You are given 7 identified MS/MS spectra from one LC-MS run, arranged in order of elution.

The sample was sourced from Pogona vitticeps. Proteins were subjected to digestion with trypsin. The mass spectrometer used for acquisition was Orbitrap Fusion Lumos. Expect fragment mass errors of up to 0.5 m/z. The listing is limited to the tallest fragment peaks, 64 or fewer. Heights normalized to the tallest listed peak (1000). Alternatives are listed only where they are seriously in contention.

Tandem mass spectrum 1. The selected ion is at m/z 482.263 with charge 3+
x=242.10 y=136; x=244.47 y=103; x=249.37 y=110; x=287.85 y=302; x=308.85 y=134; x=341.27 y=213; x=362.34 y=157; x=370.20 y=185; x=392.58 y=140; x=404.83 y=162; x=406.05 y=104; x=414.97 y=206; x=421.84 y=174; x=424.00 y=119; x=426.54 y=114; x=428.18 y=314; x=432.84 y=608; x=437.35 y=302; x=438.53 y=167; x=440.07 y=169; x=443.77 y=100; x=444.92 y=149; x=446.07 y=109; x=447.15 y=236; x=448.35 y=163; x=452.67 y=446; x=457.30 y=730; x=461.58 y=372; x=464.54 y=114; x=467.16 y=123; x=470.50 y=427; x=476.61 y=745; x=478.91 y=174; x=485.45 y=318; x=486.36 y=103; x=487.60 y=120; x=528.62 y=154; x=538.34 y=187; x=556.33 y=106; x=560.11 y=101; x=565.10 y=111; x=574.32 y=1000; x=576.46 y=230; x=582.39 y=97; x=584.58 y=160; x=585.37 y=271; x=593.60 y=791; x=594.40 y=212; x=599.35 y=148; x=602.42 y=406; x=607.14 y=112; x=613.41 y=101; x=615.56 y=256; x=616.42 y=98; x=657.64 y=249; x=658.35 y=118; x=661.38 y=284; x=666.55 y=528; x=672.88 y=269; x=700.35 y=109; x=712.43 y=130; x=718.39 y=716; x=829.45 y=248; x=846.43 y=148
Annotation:
362.34,y3
574.32,y5
287.85,y5^2
661.38,y6
718.39,y7
846.43,y8
424.00,y8^2
538.34,y10^2
602.42,y11^2
666.55,y12^2
242.10,b2
370.20,b3
599.35,b5
556.33,y5-H2O
476.61,p-H2O^3
Call: LKQTQQGSPDKSK
Confidence in the match: near certain
Also possible: none
Intensity explained: 33%
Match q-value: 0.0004
Organism: Pogona vitticeps

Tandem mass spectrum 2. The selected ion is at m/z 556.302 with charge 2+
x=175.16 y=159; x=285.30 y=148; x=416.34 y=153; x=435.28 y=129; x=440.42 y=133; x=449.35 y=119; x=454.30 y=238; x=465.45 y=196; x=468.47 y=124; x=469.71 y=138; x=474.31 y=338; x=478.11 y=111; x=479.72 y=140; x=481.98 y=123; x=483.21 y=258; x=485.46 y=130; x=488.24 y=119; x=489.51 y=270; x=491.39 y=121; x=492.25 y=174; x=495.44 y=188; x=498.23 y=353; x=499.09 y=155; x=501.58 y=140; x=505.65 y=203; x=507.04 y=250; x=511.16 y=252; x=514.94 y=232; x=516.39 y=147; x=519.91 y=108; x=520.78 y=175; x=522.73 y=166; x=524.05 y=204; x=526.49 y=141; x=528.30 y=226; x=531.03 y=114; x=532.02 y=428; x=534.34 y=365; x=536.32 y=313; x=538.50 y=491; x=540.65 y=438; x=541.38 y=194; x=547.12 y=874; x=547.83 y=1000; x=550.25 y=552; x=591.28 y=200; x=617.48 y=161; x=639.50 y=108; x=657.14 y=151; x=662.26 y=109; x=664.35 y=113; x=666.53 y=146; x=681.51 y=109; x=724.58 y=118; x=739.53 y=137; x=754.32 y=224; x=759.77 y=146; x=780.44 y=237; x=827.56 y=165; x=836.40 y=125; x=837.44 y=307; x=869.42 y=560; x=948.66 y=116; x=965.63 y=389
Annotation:
617.48,y6
827.56,y8
492.25,y9^2
285.30,b2
495.44,b4
666.53,b6
780.44,b7
837.44,b8
965.63,b9
591.28,b5-H2O
547.12,p-H2O^2
Call: QRPINGNGKQ
Confidence in the match: near certain
Also possible: none
Intensity explained: 20%
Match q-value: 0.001
Organism: Pogona vitticeps

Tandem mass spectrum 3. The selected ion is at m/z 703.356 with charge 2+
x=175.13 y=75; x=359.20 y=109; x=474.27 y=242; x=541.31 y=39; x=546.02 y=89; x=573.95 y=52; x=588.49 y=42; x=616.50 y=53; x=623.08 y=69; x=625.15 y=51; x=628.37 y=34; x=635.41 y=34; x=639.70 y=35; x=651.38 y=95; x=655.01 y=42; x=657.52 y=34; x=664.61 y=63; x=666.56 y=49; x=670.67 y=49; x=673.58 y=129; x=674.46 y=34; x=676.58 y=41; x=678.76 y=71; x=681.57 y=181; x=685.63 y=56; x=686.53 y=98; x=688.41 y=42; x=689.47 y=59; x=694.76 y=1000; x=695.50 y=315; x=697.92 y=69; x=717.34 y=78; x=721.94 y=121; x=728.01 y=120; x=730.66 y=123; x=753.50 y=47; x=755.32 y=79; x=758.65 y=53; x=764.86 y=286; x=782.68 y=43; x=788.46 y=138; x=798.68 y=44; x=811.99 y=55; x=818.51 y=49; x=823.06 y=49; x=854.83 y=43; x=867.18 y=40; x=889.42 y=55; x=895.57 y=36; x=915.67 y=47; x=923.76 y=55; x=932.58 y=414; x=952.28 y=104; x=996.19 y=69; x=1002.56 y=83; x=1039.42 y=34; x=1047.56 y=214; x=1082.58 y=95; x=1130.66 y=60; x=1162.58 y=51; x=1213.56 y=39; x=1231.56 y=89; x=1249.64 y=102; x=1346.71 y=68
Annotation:
175.13,y1
588.49,y5
689.47,y6
932.58,y8
1047.56,y9
1162.58,y10
1249.64,y11
359.20,b3
474.27,b4
717.34,b6
889.42,b8
1002.56,b9
1130.66,b10
1231.56,b11
1213.56,b11-H2O
694.76,p-H2O^2
Call: RSDDNETALKTR
Confidence in the match: near certain
Also possible: none
Intensity explained: 43%
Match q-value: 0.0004
Organism: Pogona vitticeps

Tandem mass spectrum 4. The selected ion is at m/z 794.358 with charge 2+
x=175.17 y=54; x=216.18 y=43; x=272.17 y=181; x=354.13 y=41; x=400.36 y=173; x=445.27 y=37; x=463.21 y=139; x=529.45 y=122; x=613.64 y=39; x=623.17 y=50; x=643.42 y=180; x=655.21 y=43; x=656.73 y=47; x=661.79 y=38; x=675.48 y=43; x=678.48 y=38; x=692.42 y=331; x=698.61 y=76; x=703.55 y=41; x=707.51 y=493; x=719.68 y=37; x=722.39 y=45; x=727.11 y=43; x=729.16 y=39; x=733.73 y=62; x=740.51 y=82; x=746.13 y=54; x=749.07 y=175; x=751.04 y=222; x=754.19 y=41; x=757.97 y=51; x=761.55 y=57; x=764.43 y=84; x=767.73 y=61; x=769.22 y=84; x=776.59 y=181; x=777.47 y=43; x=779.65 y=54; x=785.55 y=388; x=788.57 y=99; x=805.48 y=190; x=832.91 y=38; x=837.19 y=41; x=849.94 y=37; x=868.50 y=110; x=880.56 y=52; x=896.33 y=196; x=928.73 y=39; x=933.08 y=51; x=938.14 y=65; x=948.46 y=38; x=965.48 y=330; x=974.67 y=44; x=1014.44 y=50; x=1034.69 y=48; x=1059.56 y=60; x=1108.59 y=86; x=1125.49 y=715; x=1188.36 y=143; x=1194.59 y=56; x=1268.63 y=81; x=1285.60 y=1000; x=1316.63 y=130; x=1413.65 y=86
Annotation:
272.17,y2
400.36,y3
529.45,y4
692.42,y5
805.48,y6
965.48,y7
1125.49,y8
1285.60,y9
643.42,y9^2
751.04,y11^2
463.21,b4
623.17,b5
896.33,b7
1059.56,b8
1188.36,b9
1316.63,b10
948.46,y7-NH3
1108.59,y8-NH3
1268.63,y9-NH3
445.27,b4-H2O
707.51,y10^2 or b11^2
1413.65,y10 or b11
785.55,p-H2O^2
Call: SSKC(+57.02)C(+57.02)C(+57.02)IYEKPR
Confidence in the match: near certain
Also possible: none
Intensity explained: 69%
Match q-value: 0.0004
Organism: Pogona vitticeps

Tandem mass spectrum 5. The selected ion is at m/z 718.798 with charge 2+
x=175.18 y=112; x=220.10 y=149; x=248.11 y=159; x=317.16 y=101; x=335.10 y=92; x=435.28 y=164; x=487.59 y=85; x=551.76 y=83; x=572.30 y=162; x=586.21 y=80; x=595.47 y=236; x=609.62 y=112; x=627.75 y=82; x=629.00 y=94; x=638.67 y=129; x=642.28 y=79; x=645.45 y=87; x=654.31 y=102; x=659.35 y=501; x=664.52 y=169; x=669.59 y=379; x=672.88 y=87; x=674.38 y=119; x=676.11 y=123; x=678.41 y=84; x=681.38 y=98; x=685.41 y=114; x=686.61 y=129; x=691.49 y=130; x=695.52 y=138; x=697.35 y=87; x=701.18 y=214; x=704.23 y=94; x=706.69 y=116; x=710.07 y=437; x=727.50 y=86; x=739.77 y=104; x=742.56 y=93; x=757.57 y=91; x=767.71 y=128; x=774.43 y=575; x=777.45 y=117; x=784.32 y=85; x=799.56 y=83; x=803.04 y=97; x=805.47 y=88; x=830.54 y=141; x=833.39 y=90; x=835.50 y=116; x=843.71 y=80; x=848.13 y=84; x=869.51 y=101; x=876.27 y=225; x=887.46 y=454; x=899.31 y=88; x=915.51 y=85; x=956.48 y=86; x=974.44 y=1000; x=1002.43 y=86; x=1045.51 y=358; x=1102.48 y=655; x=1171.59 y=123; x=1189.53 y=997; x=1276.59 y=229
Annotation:
175.18,y1
435.28,y3
572.30,y4
659.35,y5
774.43,y6
887.46,y7
974.44,y8
1045.51,y9
1102.48,y10
551.76,y10^2
1189.53,y11
595.47,y11^2
1276.59,y12
248.11,b2
335.10,b3
1002.43,b10
642.28,y5-NH3
956.48,y8-H2O
1171.59,y11-H2O
586.21,y11-H2O^2
317.16,b3-H2O
220.10,a2
710.07,p-H2O^2
Call: C(+57.02)SSGASLDSHMER
Confidence in the match: near certain
Also possible: none
Intensity explained: 59%
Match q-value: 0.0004
Organism: Pogona vitticeps

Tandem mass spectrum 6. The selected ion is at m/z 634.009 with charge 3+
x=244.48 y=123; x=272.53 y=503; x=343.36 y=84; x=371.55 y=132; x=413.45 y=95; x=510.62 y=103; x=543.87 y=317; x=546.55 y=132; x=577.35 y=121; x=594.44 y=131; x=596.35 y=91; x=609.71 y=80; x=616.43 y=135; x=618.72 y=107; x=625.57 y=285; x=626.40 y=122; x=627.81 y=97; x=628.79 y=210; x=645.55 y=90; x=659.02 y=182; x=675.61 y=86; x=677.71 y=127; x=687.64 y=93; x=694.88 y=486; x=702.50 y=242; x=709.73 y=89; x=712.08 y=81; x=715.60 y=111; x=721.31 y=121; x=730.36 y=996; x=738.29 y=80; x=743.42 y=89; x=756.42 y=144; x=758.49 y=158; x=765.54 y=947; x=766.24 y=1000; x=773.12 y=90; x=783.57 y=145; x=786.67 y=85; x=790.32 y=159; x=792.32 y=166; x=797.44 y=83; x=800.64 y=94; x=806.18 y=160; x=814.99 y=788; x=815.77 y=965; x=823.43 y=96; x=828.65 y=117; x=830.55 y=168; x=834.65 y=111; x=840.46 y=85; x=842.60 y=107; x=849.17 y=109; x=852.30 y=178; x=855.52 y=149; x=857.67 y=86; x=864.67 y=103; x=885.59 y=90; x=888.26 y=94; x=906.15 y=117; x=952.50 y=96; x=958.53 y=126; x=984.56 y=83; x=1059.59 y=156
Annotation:
546.55,y6
645.55,y7
702.50,y8
830.55,y9
958.53,y10
1059.59,y11
594.44,y12^2
659.02,y13^2
730.36,y15^2
765.54,y16^2
814.99,y17^2
543.87,y17^3
864.67,y18^2
272.53,b3
371.55,b4
849.17,b18^2
Call: DGVVAAAEKTKQGVAEAAGK
Confidence in the match: near certain
Also possible: none
Intensity explained: 40%
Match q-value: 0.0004
Organism: Pogona vitticeps

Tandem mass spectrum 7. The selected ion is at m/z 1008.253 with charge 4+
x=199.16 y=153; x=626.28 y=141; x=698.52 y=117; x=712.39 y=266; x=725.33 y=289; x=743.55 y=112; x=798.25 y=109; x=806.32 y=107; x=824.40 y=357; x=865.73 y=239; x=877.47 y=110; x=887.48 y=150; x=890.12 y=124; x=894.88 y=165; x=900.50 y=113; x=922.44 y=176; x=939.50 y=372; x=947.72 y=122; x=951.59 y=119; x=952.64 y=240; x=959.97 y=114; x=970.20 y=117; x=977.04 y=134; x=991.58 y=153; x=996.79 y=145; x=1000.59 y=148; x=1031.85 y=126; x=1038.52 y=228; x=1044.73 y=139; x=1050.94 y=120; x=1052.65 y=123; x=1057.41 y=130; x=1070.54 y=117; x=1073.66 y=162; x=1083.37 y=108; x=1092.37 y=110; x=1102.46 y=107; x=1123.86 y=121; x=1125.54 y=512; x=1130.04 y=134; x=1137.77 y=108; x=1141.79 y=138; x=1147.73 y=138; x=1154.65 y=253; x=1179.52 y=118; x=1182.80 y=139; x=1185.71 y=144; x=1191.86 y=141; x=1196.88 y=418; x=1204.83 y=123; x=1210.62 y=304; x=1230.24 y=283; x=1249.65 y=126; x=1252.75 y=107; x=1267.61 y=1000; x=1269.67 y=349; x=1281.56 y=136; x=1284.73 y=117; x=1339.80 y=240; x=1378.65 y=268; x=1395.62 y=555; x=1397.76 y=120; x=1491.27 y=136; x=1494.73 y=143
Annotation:
712.39,y5
939.50,y7
1038.52,y8
1210.62,y10
1267.61,y11
1395.62,y12
698.52,y12^2
1494.73,y13
970.20,y18^2
1191.86,y22^2
1397.76,y26^2
951.59,b10
1125.54,b22^2
1204.83,b24^2
922.44,y7-NH3
1249.65,y11-H2O
1378.65,y12-NH3
1182.80,y22-H2O^2
199.16,a2
Call: IIPGADADVVVWDPEATKTISAGTQVQGGDVNLYENMR
Confidence in the match: very likely
Also possible: none
Intensity explained: 41%
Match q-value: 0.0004
Organism: Pogona vitticeps